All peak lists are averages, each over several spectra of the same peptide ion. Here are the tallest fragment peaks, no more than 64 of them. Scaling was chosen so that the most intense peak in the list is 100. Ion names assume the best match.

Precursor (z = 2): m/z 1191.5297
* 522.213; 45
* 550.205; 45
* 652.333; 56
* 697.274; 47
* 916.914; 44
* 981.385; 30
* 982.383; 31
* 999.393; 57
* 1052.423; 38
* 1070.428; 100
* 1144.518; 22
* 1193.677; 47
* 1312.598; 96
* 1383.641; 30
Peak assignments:
652.333: y6
1144.518: y10
1312.598: y12 +PA
1383.641: y13 +A
916.914: y18^2+
550.205: b5
697.274: b6 +F
999.393: b10
1070.428: b11 +A
981.385: b10-H2O
1052.423: b11-H2O
522.213: a5
982.383: b10-H2O iso1
Candidates:
- YDDGVFGSSAAPAYDDVFATSAR	probable, 90%
Modified residues: none | Formula: C105H148N26O38 | Cleavages seen: 6 of 22 | Stretches of unproven order: Y1-V5, G7-A10, P12-A13, Y14-V17, F18-R23

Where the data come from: The specimen is from Zea mays. Fragmented using CID.